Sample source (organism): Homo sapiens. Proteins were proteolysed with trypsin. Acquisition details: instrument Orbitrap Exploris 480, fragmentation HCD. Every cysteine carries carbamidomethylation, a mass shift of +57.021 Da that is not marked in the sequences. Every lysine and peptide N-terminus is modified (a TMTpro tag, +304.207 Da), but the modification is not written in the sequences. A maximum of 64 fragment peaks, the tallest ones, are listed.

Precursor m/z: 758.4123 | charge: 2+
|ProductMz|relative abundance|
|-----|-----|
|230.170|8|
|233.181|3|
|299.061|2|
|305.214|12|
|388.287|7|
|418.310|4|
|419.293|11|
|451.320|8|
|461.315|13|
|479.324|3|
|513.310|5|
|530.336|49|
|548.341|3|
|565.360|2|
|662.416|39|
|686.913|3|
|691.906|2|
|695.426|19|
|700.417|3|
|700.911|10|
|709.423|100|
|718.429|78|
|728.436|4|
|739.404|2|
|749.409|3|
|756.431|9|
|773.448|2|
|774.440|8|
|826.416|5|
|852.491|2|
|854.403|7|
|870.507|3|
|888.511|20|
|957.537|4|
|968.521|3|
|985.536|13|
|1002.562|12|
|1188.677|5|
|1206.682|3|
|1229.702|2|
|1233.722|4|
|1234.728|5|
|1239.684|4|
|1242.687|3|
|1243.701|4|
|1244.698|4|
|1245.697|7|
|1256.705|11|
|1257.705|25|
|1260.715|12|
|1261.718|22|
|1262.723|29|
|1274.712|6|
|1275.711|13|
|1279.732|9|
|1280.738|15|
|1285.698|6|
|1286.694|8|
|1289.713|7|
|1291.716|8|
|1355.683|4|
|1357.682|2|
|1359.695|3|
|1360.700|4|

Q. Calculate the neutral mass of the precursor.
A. 1514.810 Da, obtained as 2 × (m/z − 1.00728).

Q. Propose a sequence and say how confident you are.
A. RS(ph)PEPNK
Estimated probability: 99%

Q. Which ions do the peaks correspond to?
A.
305.214	cleaved tag
451.320	y1
461.315	b1
530.336	b2-H3PO4
548.341	y2-NH3
565.360	y2
662.416	y3
709.423	precursor-H3PO4++
749.409	precursor-H2O++
756.431	b4-H3PO4
773.448	y4-H2O
826.416	a4
854.403	b4
870.507	y5-H2O
888.511	y5
957.537	y6-H3PO4

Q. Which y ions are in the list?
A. y1, y2, y3 and y5.